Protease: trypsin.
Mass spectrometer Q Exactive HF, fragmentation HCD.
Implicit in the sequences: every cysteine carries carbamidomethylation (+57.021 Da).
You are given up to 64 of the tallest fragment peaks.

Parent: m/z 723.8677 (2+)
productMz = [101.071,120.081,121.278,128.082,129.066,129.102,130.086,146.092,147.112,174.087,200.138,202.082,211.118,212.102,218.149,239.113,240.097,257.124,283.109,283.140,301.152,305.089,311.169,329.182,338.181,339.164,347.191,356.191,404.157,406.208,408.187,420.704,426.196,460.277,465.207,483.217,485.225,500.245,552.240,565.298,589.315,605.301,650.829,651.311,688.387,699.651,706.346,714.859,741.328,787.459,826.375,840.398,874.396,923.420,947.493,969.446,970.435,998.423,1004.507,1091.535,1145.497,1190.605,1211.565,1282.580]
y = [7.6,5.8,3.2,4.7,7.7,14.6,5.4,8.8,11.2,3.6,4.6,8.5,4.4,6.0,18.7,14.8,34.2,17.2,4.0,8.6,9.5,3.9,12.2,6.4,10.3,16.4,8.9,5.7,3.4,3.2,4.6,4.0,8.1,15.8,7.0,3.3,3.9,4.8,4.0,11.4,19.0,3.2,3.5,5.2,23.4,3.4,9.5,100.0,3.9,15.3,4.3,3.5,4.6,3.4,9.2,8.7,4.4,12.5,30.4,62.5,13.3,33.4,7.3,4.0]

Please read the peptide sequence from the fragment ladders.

From precursor m/z 723.8677 and charge 2+, the neutral mass comes to 1445.721 Da.

For the y series, read from the C-terminus and start from water plus a proton (19.018):
y1 147.112: +128.094 = K
y2 218.149: +71.037 = A
y3 347.191: +129.042 = E
y4 460.277: +113.086 = L/I
y5 589.315: +129.038 = E
y6 688.387: +99.072 = V
y7 787.459: +99.072 = V
y8 947.493: +160.034 = C(+57.02)
y9 1004.507: +57.014 = G
y10 1091.535: +87.028 = S
y11 1190.605: +99.070 = V
Delta (MH+ - last y): 256.12 = a mass that would fit Q + Q

b ladder, starting at 1.007 for a proton, read from the N-terminus:
b2 257.124: +256.117 = a mass that would fit Q + Q
b3 356.191: +99.067 = V
b5 500.245: +144.054 = a gap that could be G + S

Result: [gap 256.117]VSGCVVELEAK, incomplete where a mass is shown. Any L could be I.

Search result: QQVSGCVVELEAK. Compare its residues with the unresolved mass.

- QQ: calculated 256.117, observed 256.117
Its calculated mass is 1445.718 Da, and the precursor gives 1445.721.

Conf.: 99%
What each peak is: 147.11 (y1) | 218.15 (y2) | 347.19 (y3) | 460.28 (y4) | 589.32 (y5) | 688.39 (y6) | 787.46 (y7) | 947.49 (y8) | 1004.51 (y9) | 1091.54 (y10) | 1190.61 (y11) | 257.12 (b2) | 356.19 (b3) | 500.25 (b5) | 129.10 (y1-H2O) | 130.09 (y1-NH3) | 200.14 (y2-H2O) | 329.18 (y3-H2O) | 650.83 (y12-H2O^2+) | 239.11 (b2-H2O) | 240.10 (b2-NH3) | 338.18 (b3-H2O) | 339.16 (b3-NH3) | 426.20 (b4-NH3) | 483.22 (b5-NH3) | 741.33 (b7-H2O) | 840.40 (b8-H2O) | 969.45 (b9-H2O) | 970.44 (b9-NH3) | 1211.57 (b11-H2O) | 101.07 (a1) | 714.86 (precursor-H2O^2+) | 305.09 (internal SGC) | 404.16 (internal VSGC)